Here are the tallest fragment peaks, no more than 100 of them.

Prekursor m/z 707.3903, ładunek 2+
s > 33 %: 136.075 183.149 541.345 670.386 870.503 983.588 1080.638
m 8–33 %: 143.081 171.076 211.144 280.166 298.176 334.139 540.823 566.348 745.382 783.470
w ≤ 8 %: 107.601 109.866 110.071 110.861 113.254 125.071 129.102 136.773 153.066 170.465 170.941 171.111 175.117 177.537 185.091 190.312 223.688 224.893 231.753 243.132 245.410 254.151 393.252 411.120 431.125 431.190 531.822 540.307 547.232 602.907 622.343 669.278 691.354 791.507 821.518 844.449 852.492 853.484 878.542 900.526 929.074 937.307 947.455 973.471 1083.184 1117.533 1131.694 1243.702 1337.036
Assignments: 136.08 [imm. Y], 143.08 [a2], 153.07 [b2-H2O], 171.08 [b2], 171.11 [IG internal], 175.12 [y1], 183.15 [PL-CO internal], 211.14 [PL internal], 243.13 [IE internal], 280.17 [PLS-H2O internal], 298.18 [PLS internal], 334.14 [b3], 431.19 [b4], 531.82 [y10-H2O 2+], 540.82 [y10 2+], 541.35 [y5], 670.39 [y6], 783.47 [y7], 852.49 [y8-H2O], 853.48 [y8-NH3], 870.50 [y8], 983.59 [y9], 1080.64 [y10], 1243.70 [y11]
Top hit: (+42.01)-GAYPLSIEPIGVR [confident, 99%]
Mods: acetylation on the N-terminus
Formula: C65H104N16O19
Calculated mass: 1412.7664 Da
Precursor mass error: -0.2 ppm
Share of listed intensity explained: 82%
From protein: Ceruloplasmin (CP, P00450)
Measured neutral mass: 1412.766 Da

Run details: Taxonomy: Homo sapiens. Cleaved with trypsin. Fragmentation was carried out by HCD.